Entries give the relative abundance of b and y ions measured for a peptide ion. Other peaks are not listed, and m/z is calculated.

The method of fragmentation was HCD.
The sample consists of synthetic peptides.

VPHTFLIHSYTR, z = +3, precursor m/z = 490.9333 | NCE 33
-----
[175.119, 25] <y1>
[197.128, 9] <b2>
[276.167, 5] <y2>
[332.164, 44] <y5++>
[334.187, 5] <b3>
[388.706, 9] <y6++>
[439.230, 19] <y3>
[445.248, 6] <y7++>
[518.782, 11] <y8++>
[526.262, 100] <y4>
[569.306, 29] <y9++>
[637.836, 17] <y10++>
[663.321, 66] <y5>
[686.362, 2] <y11++>
[695.388, 7] <b6>
[776.405, 27] <y6>
[808.472, 5] <b7>
[889.489, 20] <y7>
[1036.557, 20] <y8>
[1137.605, 16] <y9>
-----

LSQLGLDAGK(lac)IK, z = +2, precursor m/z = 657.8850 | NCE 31
-----
[147.113, 23] <y1>
[201.123, 9] <b2>
[260.197, 8] <y2>
[329.182, 46] <b3>
[352.203, 1] <y6++>
[408.745, 1] <y7++>
[442.266, 11] <b4>
[460.313, 7] <y3>
[493.798, 1] <y9++>
[499.287, 4] <b5>
[517.334, 19] <y4>
[528.290, 1] <b10++>
[557.827, 1] <y10++>
[588.372, 33] <y5>
[601.343, 1] <y11++>
[612.372, 2] <b6>
[703.398, 47] <y6>
[727.398, 5] <b7>
[798.436, 1] <b8>
[816.483, 13] <y7>
[873.504, 100] <y8>
[986.588, 47] <y9>
[1055.573, 1] <b10>
[1114.647, 5] <y10>
[1168.657, 1] <b11>
[1201.679, 11] <y11>
-----

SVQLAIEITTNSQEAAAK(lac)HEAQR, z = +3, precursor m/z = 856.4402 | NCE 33
-----
[175.119, 30] <y1>
[187.108, 45] <b2>
[303.178, 12] <y2>
[315.166, 100] <b3>
[374.215, 29] <y3>
[428.250, 37] <b4>
[499.287, 34] <b5>
[503.257, 31] <y4>
[527.275, 4] <y9++>
[591.797, 2] <y10++>
[612.372, 4] <b6>
[640.316, 63] <y5>
[655.826, 4] <y11++>
[699.342, 10] <y12++>
[741.414, 4] <b7>
[756.363, 15] <y13++>
[806.887, 29] <y14++>
[840.432, 41] <y6>
[857.411, 39] <y15++>
[911.469, 51] <y7>
[913.953, 34] <y16++>
[978.474, 32] <y17++>
[982.506, 53] <y8>
[1035.016, 29] <y18++>
[1053.544, 62] <y9>
[1070.535, 24] <y19++>
[1127.077, 7] <y20++>
[1182.586, 49] <y10>
[1310.645, 23] <y11>
[1397.677, 34] <y12>
[1511.720, 27] <y13>
[1612.767, 18] <y14>
[1713.815, 16] <y15>
[1826.899, 6] <y16>
-----

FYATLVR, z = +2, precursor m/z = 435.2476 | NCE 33
-----
[175.119, 21] <y1>
[274.187, 4] <y2>
[311.139, 7] <b2>
[382.176, 1] <b3>
[387.271, 6] <y3>
[488.319, 23] <y4>
[559.356, 100] <y5>
[722.420, 34] <y6>
-----

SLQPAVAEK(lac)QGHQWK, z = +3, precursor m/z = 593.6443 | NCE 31
-----
[147.113, 64] <y1>
[201.123, 86] <b2>
[231.129, 1] <y3++>
[329.182, 52] <b3>
[333.192, 20] <y2>
[392.198, 4] <y6++>
[461.251, 12] <y3>
[492.257, 9] <y7++>
[556.778, 5] <y8++>
[592.296, 27] <y9++>
[598.310, 13] <y4>
[641.831, 24] <y10++>
[655.331, 17] <y5>
[659.841, 5] <b12++>
[677.349, 25] <y11++>
[725.875, 100] <y12++>
[783.390, 12] <y6>
[796.420, 2] <b8>
[983.506, 27] <y7>
[1112.548, 9] <y8>
[1183.585, 17] <y9>
[1282.654, 8] <y10>
-----

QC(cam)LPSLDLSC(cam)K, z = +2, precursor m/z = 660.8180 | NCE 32
-----
[147.113, 16] <y1>
[289.096, 43] <b2>
[307.143, 15] <y2>
[394.175, 22] <y3>
[402.181, 15] <b3>
[460.231, 32] <y8++>
[499.233, 1] <b4>
[507.260, 16] <y4>
[516.773, 1] <y9++>
[586.265, 1] <b5>
[622.286, 15] <y5>
[699.349, 1] <b6>
[735.371, 10] <y6>
[814.376, 1] <b7>
[822.403, 18] <y7>
[919.455, 100] <y8>
[1032.539, 24] <y9>
[1174.523, 1] <b10>
[1192.570, 3] <y10>
-----